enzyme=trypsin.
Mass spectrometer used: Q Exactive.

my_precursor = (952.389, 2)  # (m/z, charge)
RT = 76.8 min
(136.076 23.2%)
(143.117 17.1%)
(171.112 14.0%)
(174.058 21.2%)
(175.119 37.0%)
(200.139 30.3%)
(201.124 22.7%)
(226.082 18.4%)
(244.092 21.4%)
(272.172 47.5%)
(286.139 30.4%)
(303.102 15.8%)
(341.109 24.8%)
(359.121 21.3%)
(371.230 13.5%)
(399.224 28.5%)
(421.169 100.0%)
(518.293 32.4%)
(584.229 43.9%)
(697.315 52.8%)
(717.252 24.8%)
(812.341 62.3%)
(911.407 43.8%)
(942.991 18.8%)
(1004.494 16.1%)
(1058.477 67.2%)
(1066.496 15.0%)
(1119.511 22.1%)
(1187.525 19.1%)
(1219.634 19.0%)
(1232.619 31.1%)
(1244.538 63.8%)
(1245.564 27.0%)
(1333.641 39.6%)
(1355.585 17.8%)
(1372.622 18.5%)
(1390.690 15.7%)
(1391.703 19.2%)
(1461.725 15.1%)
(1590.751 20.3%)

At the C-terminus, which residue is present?
Arginine (R).

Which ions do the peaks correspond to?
[(175.119, "y1 +R"), (272.172, "y2 +P"), (421.169, "y3 +C(mmts)"), (584.229, "y4 +Y"), (697.315, "y5 +L"), (812.341, "y6 +D"), (911.407, "y7 +V"), (1058.477, "y8 +F"), (1187.525, "y9 +E"), (1244.538, "y10 +G"), (174.058, "b1 +(ac)-M"), (303.102, "b2 +E"), (717.252, "b6"), (1355.585, "y11-NH3"), (226.082, "int(EN-H2O)"), (244.092, "int(EN)"), (341.109, "int(END-H2O)"), (359.121, "int(END)"), (136.076, "imm. Y")]

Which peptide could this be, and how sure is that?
{"(ac)-MENDQGEFVDLYC(mmts)PR": "firm, 99%"}